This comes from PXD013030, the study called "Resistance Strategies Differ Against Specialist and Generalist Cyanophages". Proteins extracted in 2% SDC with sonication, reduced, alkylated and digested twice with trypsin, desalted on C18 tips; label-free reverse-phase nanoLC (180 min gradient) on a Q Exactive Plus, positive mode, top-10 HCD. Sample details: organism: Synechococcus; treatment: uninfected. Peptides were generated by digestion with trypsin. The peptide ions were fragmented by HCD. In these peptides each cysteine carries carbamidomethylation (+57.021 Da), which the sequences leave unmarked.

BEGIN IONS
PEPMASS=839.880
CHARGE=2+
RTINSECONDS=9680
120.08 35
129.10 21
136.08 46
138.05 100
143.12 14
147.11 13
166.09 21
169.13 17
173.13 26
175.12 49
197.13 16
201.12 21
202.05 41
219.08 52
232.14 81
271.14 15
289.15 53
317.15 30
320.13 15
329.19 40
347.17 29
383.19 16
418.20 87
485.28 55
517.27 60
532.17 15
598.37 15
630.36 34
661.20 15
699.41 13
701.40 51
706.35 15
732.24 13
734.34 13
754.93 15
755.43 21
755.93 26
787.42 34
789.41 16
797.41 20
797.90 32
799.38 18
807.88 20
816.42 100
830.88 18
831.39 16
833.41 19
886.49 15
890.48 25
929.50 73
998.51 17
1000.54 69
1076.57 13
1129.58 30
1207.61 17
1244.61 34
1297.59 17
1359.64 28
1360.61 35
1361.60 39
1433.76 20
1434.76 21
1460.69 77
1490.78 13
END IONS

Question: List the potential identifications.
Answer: AM(ox)TDDEALDALVADGR
Estimated probability: 99%

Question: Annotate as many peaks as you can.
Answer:
  175.12 y1+
  232.14 y2+
  347.17 y3+
  418.20 y4+
  517.27 y5+
  630.36 y6+
  701.40 y7+
  816.42 y8+
  929.50 y9+
  1000.54 y10+
  1129.58 y11+
  1244.61 y12+
  1359.64 y13+
  1460.69 y14+
  219.08 b2+
  320.13 b3+
  532.17 b5-H2O+
  807.88 p-CH4SO++
  830.88 p-H2O++

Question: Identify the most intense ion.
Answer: m/z 816.42 is labelled y8+, which refers to the last 8 residues (DALVADGR), charge 1+.

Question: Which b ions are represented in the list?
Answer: b2 and b3.